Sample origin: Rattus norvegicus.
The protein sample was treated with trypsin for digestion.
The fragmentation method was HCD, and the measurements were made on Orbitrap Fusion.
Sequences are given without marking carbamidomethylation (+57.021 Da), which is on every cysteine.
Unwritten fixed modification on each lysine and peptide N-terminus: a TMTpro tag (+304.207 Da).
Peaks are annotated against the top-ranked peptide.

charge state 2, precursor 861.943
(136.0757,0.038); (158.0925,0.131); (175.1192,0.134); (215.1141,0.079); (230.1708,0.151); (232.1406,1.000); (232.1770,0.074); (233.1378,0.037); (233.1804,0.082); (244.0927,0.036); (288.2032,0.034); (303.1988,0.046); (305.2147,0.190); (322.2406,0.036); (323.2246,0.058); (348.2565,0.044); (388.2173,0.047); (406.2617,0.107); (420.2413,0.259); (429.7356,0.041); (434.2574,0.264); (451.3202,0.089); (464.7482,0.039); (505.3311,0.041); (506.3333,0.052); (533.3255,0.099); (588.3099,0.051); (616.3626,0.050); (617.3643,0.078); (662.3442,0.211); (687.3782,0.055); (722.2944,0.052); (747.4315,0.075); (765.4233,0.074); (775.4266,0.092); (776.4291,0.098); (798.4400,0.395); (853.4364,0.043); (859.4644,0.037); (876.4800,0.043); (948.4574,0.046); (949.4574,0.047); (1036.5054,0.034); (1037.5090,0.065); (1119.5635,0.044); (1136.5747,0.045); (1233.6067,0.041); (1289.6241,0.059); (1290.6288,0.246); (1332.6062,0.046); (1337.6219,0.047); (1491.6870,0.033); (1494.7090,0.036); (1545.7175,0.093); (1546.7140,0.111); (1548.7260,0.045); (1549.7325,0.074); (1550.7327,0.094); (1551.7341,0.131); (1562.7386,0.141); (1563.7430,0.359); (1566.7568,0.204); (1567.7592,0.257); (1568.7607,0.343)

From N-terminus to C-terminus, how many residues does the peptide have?
Peptide length = 14 residues.

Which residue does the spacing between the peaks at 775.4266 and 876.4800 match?
The gap equals 101.0534 and corresponds to threonine (T), which has a residue mass of 101.0477.

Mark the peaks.
m/z 175.1192: y1+
m/z 232.1406: y2+
m/z 588.3099: y5+
m/z 687.3782: y6+
m/z 948.4574: y8+
m/z 1289.6241: y13+
m/z 434.2574: b1+
m/z 662.3442: b5+
m/z 775.4266: b6+
m/z 876.4800: b7+
m/z 1036.5054: b8+
m/z 158.0925: y1-NH3+
m/z 215.1141: y2-NH3+
m/z 406.2617: a1+
m/z 747.4315: a6+
m/z 853.4364: precursor-NH3++
m/z 305.2147: tag ion
m/z 949.4574: y8+ isotope

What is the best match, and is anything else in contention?
EGGGGITCVLQDGR
Chance of being right: 99%

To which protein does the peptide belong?
Oxygen-dependent coproporphyrinogen-III oxidase, mitochondrial (Cpox, Q3B7D0), residues 174 to 187.

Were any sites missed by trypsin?
None were missed.